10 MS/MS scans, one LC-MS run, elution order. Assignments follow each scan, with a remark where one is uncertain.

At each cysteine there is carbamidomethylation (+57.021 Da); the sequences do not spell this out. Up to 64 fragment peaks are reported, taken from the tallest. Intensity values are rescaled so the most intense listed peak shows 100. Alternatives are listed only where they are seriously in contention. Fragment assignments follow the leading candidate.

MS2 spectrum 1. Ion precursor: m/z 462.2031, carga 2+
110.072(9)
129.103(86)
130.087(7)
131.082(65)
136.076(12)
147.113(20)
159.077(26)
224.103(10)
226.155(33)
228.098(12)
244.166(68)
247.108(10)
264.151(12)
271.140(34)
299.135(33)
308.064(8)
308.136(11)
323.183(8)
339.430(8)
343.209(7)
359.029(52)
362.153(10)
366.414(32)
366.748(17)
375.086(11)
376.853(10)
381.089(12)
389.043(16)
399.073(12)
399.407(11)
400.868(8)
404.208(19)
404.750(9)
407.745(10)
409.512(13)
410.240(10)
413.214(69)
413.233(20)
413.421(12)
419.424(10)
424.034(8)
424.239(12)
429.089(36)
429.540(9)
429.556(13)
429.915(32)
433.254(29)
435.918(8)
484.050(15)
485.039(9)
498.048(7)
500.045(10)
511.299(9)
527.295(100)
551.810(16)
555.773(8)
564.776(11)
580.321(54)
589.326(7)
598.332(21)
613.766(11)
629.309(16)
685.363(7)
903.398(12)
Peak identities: 228.098 b3-H3PO4; 264.151 y5^2; 299.135 b4-H3PO4; 308.064 b3-H2O; 413.214 precursor-H3PO4^2; 527.295 y5; 580.321 y6-H2O; 598.332 y6; 685.363 y7
What it could be:
* S(ph)ASAPASPR: 70%
* SAS(ph)APASPR: 15%
Species: Homo sapiens
Measured neutral mass: 922.392 Da

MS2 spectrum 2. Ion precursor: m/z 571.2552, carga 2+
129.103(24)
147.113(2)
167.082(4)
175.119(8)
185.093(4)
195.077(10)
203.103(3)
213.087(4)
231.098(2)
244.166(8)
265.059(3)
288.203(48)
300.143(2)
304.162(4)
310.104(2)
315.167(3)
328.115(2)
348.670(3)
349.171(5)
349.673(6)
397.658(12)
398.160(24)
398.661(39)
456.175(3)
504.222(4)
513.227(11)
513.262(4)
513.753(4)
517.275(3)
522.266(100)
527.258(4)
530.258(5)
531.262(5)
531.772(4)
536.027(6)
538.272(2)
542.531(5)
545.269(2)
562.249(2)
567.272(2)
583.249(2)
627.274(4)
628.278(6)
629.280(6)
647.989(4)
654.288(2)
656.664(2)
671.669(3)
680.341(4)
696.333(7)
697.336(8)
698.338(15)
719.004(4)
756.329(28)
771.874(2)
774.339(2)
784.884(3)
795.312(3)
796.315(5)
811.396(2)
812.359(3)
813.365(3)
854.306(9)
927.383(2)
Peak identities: 175.119 y1; 288.203 y2; 517.275 y4; 522.266 precursor-H3PO4^2; 527.258 b5-H3PO4; 562.249 precursor-H2O^2; 756.329 b7-H3PO4; 854.306 b7
What it could be:
* RSVS(ph)DNDIR: 75%
* RS(ph)VSDNDIR: 15%
Species: Homo sapiens
Measured neutral mass: 1140.496 Da

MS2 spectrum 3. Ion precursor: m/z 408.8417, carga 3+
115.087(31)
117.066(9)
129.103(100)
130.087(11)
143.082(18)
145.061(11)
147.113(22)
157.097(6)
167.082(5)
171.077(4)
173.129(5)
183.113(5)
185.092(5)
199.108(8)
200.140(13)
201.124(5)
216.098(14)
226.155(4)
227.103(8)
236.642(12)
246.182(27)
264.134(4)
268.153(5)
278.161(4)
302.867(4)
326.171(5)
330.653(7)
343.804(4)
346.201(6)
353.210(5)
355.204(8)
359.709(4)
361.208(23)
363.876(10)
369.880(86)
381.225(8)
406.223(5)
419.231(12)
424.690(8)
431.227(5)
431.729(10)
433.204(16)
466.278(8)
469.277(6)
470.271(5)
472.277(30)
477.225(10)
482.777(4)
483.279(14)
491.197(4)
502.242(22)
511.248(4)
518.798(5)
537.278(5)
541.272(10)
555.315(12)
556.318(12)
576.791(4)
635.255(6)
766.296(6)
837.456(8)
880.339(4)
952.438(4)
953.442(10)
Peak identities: 117.066 a2; 129.103 y1-H2O; 130.087 y1-NH3; 145.061 b2; 147.113 y1; 381.225 y3; 491.197 y8^2; 537.278 y5-H3PO4; 635.255 y5; 766.296 y6; 880.339 y7
What it could be:
* SGVTNMSS(ph)PHK: 75%
* SGVTNMS(ph)SPHK: 15%
Species: Homo sapiens
Measured neutral mass: 1223.503 Da

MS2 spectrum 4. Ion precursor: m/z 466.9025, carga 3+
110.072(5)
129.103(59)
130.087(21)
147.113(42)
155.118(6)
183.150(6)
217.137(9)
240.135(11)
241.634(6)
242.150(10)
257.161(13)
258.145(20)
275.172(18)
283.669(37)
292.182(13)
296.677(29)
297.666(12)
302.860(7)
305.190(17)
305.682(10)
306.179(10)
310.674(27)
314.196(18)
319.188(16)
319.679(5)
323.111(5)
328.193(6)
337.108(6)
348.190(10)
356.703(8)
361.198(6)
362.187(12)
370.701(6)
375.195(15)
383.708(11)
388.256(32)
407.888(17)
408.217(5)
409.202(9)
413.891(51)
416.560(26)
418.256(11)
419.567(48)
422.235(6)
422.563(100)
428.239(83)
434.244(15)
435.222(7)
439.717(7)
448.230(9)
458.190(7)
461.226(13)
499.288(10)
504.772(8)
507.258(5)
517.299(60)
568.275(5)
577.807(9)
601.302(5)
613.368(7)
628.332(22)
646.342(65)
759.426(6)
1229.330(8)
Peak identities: 129.103 b2^2; 130.087 y1-NH3; 147.113 y1; 257.161 y2-H2O; 258.145 y2-NH3; 275.172 y2; 328.193 b6-H3PO4^2; 388.256 y3; 434.244 precursor-H3PO4^3; 461.226 precursor-NH3^3; 499.288 y4-H2O; 517.299 y4; 577.807 b10-H3PO4^2; 628.332 y5-H2O; 646.342 y5; 759.426 y6
What it could be:
* KKDTS(ph)LEELQK: 55%
* KKDT(ph)SLEELQK: 40%
Species: Homo sapiens
Measured neutral mass: 1397.686 Da

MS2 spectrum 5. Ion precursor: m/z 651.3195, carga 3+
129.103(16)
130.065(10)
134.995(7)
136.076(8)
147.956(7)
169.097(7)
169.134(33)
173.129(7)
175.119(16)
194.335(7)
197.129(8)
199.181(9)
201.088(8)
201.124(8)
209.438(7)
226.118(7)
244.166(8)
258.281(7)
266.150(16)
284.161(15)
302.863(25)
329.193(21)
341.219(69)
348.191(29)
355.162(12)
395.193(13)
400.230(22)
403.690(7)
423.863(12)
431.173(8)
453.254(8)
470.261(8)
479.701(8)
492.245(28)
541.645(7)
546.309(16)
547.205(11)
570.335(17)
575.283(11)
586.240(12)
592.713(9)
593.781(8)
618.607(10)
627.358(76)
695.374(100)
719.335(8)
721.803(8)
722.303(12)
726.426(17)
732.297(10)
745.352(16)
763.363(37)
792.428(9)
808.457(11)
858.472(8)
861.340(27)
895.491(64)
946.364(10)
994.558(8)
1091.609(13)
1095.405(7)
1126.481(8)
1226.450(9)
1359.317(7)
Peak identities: 129.103 y1-H2O; 244.166 y2; 266.150 internal PPA; 284.161 internal PVS; 341.219 y3; 348.191 y6^2; 355.162 internal PQE; 395.193 internal PPAE; 470.261 y4; 492.245 internal PPPAE; 546.309 y10^2; 695.374 y6; 732.297 b7; 763.363 b8-H3PO4; 808.457 y7; 861.340 b8; 895.491 y8; 994.558 y9; 1091.609 y10; 1126.481 b11-H2O
What it could be:
* S(ph)TTPPPAEPVSLPQEPPK: 45%
* STT(ph)PPPAEPVSLPQEPPK: 40%
* ST(ph)TPPPAEPVSLPQEPPK: 10%
Species: Homo sapiens
Measured neutral mass: 1950.937 Da

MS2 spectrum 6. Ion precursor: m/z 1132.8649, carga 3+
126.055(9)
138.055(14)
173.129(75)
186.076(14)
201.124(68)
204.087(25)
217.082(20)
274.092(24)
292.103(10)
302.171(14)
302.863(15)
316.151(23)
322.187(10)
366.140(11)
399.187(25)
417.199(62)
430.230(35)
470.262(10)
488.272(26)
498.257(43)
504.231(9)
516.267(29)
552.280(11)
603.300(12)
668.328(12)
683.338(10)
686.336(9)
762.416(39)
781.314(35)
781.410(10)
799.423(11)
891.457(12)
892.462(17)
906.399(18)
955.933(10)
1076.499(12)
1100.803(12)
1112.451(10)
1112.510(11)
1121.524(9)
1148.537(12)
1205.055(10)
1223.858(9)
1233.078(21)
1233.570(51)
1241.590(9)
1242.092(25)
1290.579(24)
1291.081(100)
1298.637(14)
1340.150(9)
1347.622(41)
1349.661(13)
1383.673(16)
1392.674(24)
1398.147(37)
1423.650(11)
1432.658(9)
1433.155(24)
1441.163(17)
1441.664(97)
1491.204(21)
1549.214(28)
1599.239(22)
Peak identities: 173.129 a2; 201.124 b2; 302.171 b3; 316.151 y3-NH3; 399.187 b4-H2O; 417.199 b4; 430.230 y4; 488.272 a5; 498.257 b5-H2O; 516.267 b5; 603.300 b6; 683.338 y7-H3PO4; 686.336 b7-H2O; 781.314 y7; 799.423 b8-H2O; 1076.499 y20^2; 1112.451 y10; 1241.590 y25-H3PO4^2; 1242.092 y25-H3PO4^2+i; 1290.579 y25^2; 1432.658 y28-NH3^2; 1433.155 y28-NH3^2+i; 1441.163 y28^2
What it could be:
* TVTDVSTIDGNAAELVSGRPVSDTTEPSS(ph)PEGK: 65%
* TVTDVSTIDGNAAELVSGRPVSDTTEPS(ph)SPEGK: 25%
Measured neutral mass: 3395.573 Da

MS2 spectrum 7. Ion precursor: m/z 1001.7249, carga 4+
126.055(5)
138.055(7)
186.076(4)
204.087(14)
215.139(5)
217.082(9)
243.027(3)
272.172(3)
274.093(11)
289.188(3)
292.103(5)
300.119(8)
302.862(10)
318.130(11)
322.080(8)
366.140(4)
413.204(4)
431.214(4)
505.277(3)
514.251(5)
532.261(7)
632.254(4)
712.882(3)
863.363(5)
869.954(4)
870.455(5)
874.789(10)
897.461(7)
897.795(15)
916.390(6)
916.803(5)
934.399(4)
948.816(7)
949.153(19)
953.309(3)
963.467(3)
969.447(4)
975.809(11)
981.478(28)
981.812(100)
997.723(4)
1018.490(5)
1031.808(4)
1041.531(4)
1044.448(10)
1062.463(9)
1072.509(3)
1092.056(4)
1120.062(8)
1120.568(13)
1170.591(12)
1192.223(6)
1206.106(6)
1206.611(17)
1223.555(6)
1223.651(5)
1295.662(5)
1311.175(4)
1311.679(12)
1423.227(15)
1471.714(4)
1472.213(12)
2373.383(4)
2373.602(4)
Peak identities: 217.082 b2; 289.188 y3; 300.119 b3-H2O; 318.130 b3; 322.080 internal PGS(ph); 413.204 b4-H2O; 431.214 b4; 514.251 b5-H2O; 532.261 b5; 863.363 b8; 869.954 y17^2; 870.455 y17^2+i; 916.390 b9-H2O; 934.399 b9; 981.478 y29^3; 1044.448 b10-H2O; 1062.463 b10; 1120.062 y22^2; 1120.568 y22^2+i; 1170.591 y23^2; 1206.106 y24^2; 1295.662 y13; 1311.175 y26^2; 1311.679 y26^2+i; 1471.714 y29^2; 1472.213 y29^2+i
What it could be:
* SETLTSEDAQPGS(ph)PLATGTDQVSLDKPLSSAAHLDDAAK: 90%
Modifications: phosphorylation on S13
Theoretical neutral mass: 4002.8583 Da
Precursor mass error: +3.0 ppm
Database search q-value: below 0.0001
Species: Homo sapiens
Measured neutral mass: 4002.870 Da

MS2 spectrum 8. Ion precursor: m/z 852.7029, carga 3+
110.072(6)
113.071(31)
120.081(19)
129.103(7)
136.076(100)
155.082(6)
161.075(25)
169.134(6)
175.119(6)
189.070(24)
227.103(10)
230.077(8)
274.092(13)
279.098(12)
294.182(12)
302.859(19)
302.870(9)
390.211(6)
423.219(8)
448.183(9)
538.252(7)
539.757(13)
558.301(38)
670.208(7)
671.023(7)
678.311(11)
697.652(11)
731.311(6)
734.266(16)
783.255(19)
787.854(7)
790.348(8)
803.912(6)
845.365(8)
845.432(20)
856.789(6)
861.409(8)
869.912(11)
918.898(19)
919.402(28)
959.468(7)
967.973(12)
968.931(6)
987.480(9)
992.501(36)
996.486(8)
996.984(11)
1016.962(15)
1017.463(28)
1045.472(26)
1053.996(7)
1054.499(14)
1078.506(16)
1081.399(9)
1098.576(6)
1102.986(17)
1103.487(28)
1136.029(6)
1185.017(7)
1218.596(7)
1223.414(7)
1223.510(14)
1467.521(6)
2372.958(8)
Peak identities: 120.081 imm F; 136.076 imm Y; 155.082 internal GP; 161.075 a2; 175.119 y1; 189.070 b2; 279.098 internal YD; 390.211 y4; 539.757 y11^2; 558.301 y6; 731.311 y14^2; 787.854 y15^2; 845.365 y16^2; 869.912 y17-H3PO4^2; 918.898 y17^2; 919.402 y17^2+i; 967.973 y19-H3PO4^2; 996.486 y20-H3PO4^2; 996.984 y20-H3PO4^2+i; 1016.962 y19^2; 1017.463 y19^2+i; 1045.472 y20^2; 1053.996 y21-H3PO4^2; 1054.499 y21-H3PO4^2+i; 1078.506 y11; 1102.986 y21^2; 1103.487 y21^2+i
What it could be:
* GMYDGPVFDLTTT(ph)PKGGT(ph)PAGSAR: 65%
* GMYDGPVFDLT(ph)TTPKGGT(ph)PAGSAR: 20%
* GMYDGPVFDLTT(ph)TPKGGT(ph)PAGSAR: 15%
Species: Homo sapiens
Measured neutral mass: 2555.087 Da

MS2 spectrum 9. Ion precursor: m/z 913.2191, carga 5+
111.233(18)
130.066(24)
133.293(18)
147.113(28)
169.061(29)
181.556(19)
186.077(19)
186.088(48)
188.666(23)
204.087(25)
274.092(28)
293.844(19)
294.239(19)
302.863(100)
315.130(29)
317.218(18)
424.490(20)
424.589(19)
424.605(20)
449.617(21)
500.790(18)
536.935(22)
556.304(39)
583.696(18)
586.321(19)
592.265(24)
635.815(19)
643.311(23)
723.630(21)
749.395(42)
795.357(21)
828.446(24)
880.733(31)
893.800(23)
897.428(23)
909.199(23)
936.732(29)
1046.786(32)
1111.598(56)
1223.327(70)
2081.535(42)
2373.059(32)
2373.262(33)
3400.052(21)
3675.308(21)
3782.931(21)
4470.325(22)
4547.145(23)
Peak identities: 147.113 y1; 169.061 b2-NH3; 186.088 b2; 315.130 b3; 556.304 y10^2; 586.321 y5; 828.446 y7; 1111.598 y10
What it could be:
* GQEPNDTNQYLKPPSRPS(ph)PDSSESDWETLDPSVLEDPNLK: 25%
* GQEPNDTNQY(ph)LKPPSRPSPDSSESDWETLDPSVLEDPNLK: 5%
* GQEPNDTNQYLKPPS(ph)RPSPDSSESDWETLDPSVLEDPNLK: 5%
* GQEPNDTNQYLKPPSRPSPDSS(ph)ESDWETLDPSVLEDPNLK: 5%
Measured neutral mass: 4561.059 Da

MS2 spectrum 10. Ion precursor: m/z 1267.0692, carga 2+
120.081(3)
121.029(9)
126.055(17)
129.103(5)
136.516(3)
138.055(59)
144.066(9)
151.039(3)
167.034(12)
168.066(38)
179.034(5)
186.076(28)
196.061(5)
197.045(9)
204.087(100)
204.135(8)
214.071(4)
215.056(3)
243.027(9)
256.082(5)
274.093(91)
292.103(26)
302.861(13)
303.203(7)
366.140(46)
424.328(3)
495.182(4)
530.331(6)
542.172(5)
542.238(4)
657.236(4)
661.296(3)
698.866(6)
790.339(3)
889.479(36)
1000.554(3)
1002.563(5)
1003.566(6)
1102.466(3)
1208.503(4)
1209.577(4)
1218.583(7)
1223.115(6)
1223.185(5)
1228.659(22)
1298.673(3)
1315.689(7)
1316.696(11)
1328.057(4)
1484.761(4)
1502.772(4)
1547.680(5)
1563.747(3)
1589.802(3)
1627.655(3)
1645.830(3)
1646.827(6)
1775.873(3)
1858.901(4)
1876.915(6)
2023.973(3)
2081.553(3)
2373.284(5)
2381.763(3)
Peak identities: 120.081 imm F; 129.103 y1-H2O; 204.135 y2; 303.203 y3; 530.331 y5; 661.296 b7-H3PO4; 790.339 b8-H3PO4; 889.479 y8; 1002.563 y9; 1003.566 y9+i; 1228.659 y11; 1298.673 y12-NH3; 1315.689 y12; 1316.696 y12+i; 1645.830 y15; 1646.827 y15+i; 1858.901 y17-NH3
What it could be:
* NSGAT(ph)FTEGSWSPELPFDNIVGK: 55%
* NSGATFT(ph)EGSWSPELPFDNIVGK: 20%
* NSGATFTEGS(ph)WSPELPFDNIVGK: 10%
* NS(ph)GATFTEGSWSPELPFDNIVGK: 5%
Species: Homo sapiens
Measured neutral mass: 2532.124 Da

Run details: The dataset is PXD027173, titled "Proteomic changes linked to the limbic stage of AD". Sample organism: Homo sapiens. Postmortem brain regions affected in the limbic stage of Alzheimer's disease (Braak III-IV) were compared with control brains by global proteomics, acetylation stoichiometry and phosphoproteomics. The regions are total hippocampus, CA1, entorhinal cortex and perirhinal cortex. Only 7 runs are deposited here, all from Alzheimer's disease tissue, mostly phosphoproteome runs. Experimental condition: material: brain tissue, entorhinal cortex; clinical group: Alzheimer's disease (Braak stage III-IV); extract: Fe(III)-IMAC phosphopeptide enrichment. The digesting enzyme was trypsin. Precursors were fragmented using HCD; instrument: Q Exactive HF.